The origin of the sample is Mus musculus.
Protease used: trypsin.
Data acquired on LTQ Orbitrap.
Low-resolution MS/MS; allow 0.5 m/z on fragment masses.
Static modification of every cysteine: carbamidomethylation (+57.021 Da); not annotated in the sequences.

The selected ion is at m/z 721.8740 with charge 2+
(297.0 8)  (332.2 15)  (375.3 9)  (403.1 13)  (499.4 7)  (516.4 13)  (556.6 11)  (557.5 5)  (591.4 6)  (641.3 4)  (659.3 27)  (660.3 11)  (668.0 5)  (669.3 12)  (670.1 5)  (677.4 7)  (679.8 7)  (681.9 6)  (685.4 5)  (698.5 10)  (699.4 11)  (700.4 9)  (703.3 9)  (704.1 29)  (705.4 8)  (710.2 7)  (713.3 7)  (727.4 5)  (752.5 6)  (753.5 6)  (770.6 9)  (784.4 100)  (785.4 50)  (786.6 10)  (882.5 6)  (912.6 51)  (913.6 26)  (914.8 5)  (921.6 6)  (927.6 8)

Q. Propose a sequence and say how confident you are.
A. {"SEDAKKGPNPLMR": "99%"}

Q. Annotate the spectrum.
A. 332.2 is b3, 375.3 is a4, 403.1 is b4, 499.4 is y4-NH3, 516.4 is y4, 556.6 is y10++, 641.3 is b6-H2O, 659.3 is b6, 660.3 is b6 13C, 698.5 is b7-H2O, 699.4 is b7-NH3, 727.4 is y6, 784.4 is y7, 785.4 is y7 13C, 912.6 is y8, 913.6 is y8 13C, 927.6 is b9

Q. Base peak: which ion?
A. The m/z 784.4 peak is y7, meaning the last 7 residues (GPNPLMR), charge 1+.

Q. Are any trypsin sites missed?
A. Yes, 2; the enzyme did not cut after K5 and K6.

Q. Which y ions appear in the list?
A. y4, y6, y7, y8 and y10.